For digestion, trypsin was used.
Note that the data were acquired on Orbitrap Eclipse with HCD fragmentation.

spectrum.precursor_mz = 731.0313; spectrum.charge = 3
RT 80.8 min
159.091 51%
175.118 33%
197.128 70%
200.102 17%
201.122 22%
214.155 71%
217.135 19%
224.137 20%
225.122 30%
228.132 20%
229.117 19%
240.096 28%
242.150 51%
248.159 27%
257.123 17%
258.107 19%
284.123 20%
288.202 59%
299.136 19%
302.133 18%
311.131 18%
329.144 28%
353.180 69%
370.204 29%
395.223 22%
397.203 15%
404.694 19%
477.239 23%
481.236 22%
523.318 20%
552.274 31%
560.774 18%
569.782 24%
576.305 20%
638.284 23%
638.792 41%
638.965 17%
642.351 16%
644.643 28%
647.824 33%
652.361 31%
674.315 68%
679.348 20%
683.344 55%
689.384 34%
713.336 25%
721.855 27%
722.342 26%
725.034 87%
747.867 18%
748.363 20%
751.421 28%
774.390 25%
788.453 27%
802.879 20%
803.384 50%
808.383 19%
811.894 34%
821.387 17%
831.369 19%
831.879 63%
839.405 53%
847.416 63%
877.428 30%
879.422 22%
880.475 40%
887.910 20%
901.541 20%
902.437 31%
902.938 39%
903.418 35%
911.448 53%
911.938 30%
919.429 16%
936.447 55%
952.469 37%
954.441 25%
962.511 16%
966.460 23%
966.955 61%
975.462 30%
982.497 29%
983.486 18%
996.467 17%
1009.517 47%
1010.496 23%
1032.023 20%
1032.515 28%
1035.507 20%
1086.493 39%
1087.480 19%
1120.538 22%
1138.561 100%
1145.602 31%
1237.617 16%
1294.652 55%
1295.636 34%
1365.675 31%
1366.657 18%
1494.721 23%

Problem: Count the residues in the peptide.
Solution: A total of 19 residues.

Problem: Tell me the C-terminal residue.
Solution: That is lysine (K).

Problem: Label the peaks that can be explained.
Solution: 1138.561 -> y9, 725.034 -> p-18^3, 214.155 -> a2, 353.180 -> b3-17, 847.416 -> y15^2, 966.955 -> y17-17^2, 683.344 -> y12^2, 936.447 -> b9-18, 1294.652 -> y11, 911.448 -> y16^2, 242.150 -> b2, 803.384 -> y14-17^2, 1009.517 -> y8, 880.475 -> y7, 902.938 -> y16-17^2, 811.894 -> y14^2, 647.824 -> y11^2, 652.361 -> y5, 1365.675 -> y12, 902.437 -> y16-18^2, 552.274 -> b5-17, 975.462 -> y17^2, 225.122 -> b2-17, 370.204 -> b3, 751.421 -> y6, 329.144 -> int. AQE, 240.096 -> int. QE-18, 248.159 -> y2, 954.441 -> b9, 569.782 -> y9^2, 966.460 -> y17-18^2, 1494.721 -> y13, 395.223 -> y3, 879.422 -> b8-18, 481.236 -> b4-17, 1120.538 -> y9-18, 201.122 -> int. VE-28, 679.348 -> b6-18, 1035.507 -> b10-18, 802.879 -> y14-18^2, 1032.023 -> y18^2, 748.363 -> y13^2 iso1, 523.318 -> y4, 228.132 -> int. AGV, 224.137 -> b2-18, 258.107 -> int. QE, 229.117 -> int. VE, 808.383 -> b7-18, 311.131 -> int. AQE-18, 560.774 -> y9-18^2, 747.867 -> y13^2, 200.102 -> int. QA, 257.123 -> int. QQ, 1237.617 -> y10

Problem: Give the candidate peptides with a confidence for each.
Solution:
* QLQQAQEAGVEEEVEKFTK (0.99)

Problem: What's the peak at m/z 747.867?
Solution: m/z: 747.867 | Ion: y13^2 | Description: the last 13 residues (EAGVEEEVEKFTK), charge 2+

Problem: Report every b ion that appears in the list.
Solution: b2, b3 and b9.

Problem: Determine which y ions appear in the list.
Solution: y2, y3, y4, y5, y6, y7, y8, y9, y10, y11, y12, y13, y14, y15, y16, y17 and y18.

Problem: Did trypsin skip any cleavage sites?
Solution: The peptide has 1, after K16.